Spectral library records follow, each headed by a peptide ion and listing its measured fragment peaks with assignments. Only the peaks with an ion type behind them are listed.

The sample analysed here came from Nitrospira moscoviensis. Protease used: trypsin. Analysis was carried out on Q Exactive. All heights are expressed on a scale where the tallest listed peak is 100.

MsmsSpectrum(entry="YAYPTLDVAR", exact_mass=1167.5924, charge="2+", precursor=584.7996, masses=[86.097, 112.087, 136.075, 143.117, 158.092, 171.112, 175.118, 199.107, 207.112, 235.106, 246.156, 345.223, 386.218, 460.252, 573.331, 674.375, 771.432, 934.487], heights=[87, 4, 100, 7, 5, 11, 23, 4, 22, 20, 4, 11, 11, 5, 6, 11, 33, 4], annotation=["immonium L/I", "immonium R-NH3", "immonium Y", "internal-VA-CO", "y1-NH3+", "internal-VA", "y1+", "internal-PT", "a2+", "b2+", "y2+", "y3+", "y7++", "y4+", "y5+", "y6+", "y7+", "y8+"])
ID confidence: 99%

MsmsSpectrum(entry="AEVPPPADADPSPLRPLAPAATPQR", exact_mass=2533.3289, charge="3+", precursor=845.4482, masses=[175.118, 195.112, 197.126, 201.086, 266.148, 284.122, 300.151, 355.158, 363.201, 370.704, 381.172, 383.199, 397.205, 470.187, 478.225, 551.323, 567.238, 745.731, 777.441, 777.947, 786.450, 811.439, 879.482, 936.997, 937.484, 972.511, 1012.517, 1021.039, 1021.543, 1061.045, 1069.562, 1118.089], heights=[8, 5, 2, 20, 1, 2, 4, 2, 1, 1, 3, 3, 2, 6, 2, 2, 14, 15, 3, 4, 100, 1, 7, 4, 4, 5, 2, 24, 33, 1, 17, 11], annotation=["y1+", "internal-PP", "internal-VP", "b2+", "internal-PPA", "internal-PAD", "b3+", "internal-PADA", "internal-PPPA", "y7++", "internal-PPAD", "y3-NH3+", "b4+", "internal-PADAD", "internal-PPPAD", "internal-PSPLR", "internal-PPADAD", "y22+++", "y15-H2O++", "y15-H2O++ isotope", "y15++", "y8+", "y17++", "y18++", "b19-H2O++", "y19++", "y20-NH3++", "y20++", "y20++ isotope", "y21-NH3++", "y21++", "y22++"])
ID confidence: 99%